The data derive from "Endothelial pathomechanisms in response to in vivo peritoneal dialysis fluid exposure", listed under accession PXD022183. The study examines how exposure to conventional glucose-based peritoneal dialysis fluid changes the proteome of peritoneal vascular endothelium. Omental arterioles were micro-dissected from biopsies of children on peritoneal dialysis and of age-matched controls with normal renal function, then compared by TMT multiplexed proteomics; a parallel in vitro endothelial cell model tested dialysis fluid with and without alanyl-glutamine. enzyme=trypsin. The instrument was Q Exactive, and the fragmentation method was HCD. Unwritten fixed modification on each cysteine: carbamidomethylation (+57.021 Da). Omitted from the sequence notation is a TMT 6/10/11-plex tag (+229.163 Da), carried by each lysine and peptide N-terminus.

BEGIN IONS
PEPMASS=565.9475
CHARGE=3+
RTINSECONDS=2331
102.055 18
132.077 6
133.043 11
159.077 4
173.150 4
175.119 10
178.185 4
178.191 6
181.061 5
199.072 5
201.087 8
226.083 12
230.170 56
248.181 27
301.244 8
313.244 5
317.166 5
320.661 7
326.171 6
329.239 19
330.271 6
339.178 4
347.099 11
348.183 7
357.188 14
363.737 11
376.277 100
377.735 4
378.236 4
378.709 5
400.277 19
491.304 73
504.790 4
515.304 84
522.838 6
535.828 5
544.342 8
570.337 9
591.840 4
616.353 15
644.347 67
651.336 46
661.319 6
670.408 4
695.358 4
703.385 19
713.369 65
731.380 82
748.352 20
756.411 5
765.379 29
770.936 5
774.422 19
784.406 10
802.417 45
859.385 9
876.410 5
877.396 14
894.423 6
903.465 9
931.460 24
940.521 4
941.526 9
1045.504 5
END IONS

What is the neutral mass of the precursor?
Neutral mass = 3 × (m/z − 1.00728) = 1694.821 Da.

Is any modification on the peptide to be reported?
Negative.

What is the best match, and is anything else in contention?
VADESAENCDK, 99%

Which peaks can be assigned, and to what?
102.055	imm E
133.043	imm C(cam)
159.077	SA internal
201.087	AE internal
230.170	cleaved tag
301.244	a1
317.166	y3-H2O^2
326.171	y3^2
329.239	b1
376.277	y1
400.277	b2
491.304	y2
515.304	b3
616.353	a4
644.347	b4
651.336	y3
703.385	a5
713.369	b5-H2O
731.380	b5
748.352	y4-NH3
765.379	y4
774.422	a6
784.406	b6-H2O
802.417	b6
876.410	y5-H2O
877.396	y5-NH3
894.423	y5
903.465	a7
931.460	b7
1045.504	b8

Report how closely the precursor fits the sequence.
m/z (calc) = 565.9468; error = +1.2 ppm.

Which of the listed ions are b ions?
b1, b2, b3, b4, b5, b6, b7 and b8.

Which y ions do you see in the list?
y1, y2, y3, y4 and y5.